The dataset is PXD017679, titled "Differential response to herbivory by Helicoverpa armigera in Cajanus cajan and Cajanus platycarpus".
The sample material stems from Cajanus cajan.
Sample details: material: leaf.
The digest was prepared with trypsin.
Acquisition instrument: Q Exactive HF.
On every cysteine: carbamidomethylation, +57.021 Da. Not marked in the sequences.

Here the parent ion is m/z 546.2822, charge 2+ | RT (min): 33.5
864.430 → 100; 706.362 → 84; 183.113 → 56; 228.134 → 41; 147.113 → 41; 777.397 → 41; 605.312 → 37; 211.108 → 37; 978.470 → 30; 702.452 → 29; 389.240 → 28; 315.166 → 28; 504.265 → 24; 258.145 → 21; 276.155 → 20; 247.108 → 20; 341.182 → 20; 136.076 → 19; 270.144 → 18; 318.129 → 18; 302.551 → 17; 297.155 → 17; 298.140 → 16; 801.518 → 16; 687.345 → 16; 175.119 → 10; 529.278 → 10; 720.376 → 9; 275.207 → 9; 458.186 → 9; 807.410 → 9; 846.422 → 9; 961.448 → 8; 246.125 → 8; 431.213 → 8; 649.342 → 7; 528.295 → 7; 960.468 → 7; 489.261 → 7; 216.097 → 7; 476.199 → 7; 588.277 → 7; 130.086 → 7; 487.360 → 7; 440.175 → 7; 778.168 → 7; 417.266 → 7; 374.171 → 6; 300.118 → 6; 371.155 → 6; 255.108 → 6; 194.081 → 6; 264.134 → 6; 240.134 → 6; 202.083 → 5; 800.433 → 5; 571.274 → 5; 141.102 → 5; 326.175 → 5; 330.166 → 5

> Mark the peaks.
mz,ion
147.11,y1
276.16,y2
389.24,y3
504.27,y4
605.31,y5
706.36,y6
777.40,y7
864.43,y8
978.47,y9
228.13,b2
315.17,b3
130.09,y1-NH3
258.15,y2-H2O
846.42,y8-H2O
960.47,y9-H2O
961.45,y9-NH3
211.11,b2-NH3
297.16,b3-H2O
298.14,b3-NH3
571.27,b6-NH3
202.08,int. NS
300.12,int. TTD-H2O
318.13,int. TTD
330.17,int. TDL
431.21,int. TTDL

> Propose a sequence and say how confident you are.
1) LNSATTDLEK	near certain